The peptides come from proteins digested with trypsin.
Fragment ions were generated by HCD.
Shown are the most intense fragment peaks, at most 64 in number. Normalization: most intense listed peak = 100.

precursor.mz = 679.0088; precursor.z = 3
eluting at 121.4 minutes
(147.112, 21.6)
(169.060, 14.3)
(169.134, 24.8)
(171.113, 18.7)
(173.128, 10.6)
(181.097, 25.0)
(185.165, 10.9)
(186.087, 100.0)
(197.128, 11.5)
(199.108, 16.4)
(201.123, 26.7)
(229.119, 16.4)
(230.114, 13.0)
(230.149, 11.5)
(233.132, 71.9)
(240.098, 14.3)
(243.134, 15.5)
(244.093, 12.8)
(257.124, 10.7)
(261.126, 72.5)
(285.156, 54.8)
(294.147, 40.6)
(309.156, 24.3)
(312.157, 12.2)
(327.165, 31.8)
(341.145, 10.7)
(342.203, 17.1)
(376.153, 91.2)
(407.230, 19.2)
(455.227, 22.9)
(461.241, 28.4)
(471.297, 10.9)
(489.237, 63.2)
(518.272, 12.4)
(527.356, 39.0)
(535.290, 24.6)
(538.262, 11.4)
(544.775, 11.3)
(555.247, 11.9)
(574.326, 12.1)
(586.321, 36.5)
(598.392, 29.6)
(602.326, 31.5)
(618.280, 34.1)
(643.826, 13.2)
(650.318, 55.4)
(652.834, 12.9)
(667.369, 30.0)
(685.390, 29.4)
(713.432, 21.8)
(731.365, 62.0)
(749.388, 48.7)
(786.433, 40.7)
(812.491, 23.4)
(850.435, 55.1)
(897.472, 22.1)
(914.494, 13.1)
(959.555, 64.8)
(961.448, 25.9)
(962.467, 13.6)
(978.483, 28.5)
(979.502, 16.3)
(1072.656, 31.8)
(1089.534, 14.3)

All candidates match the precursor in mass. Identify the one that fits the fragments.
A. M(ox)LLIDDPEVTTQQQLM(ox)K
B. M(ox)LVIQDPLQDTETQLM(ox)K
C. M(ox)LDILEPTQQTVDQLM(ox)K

Pick C, M(ox)LDILEPTQQTVDQLM(ox)K. For the b and y ions, the match counts are 6 for A, 5 for B and 14 for C.

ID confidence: 0.99
Labelled peaks: y1 147.112 | internal-PT-CO 171.113 | internal-TV-CO 173.128 | internal-PT-H2O 181.097 | b2-CH4SO 197.128 | internal-PT 199.108 | internal-TV 201.123 | internal-LD 229.119 | internal-TQ 230.114 | y2-CH4SO 230.149 | a2 233.132 | internal-LE 243.134 | internal-DQ 244.093 | internal-QQ 257.124 | b2 261.126 | y2 294.147 | internal-PTQ-H2O 309.156 | b3-CH4SO 312.157 | internal-PTQ 327.165 | internal-LDI 342.203 | b3 376.153 | y3 407.230 | internal-PTQQ 455.227 | a4 461.241 | b4 489.237 | y4 535.290 | y9-H2O 2+ 544.775 | a5 574.326 | y5-CH4SO 586.321 | b5 602.326 | y11-H2O 2+ 643.826 | y5 650.318 | y11 2+ 652.834 | b6-CH4SO 667.369 | y6-CH4SO 685.390 | b6 731.365 | y6 749.388 | y7-CH4SO 786.433 | y7 850.435 | y8-CH4SO 914.494 | y8 978.483 | y9-NH3 1089.534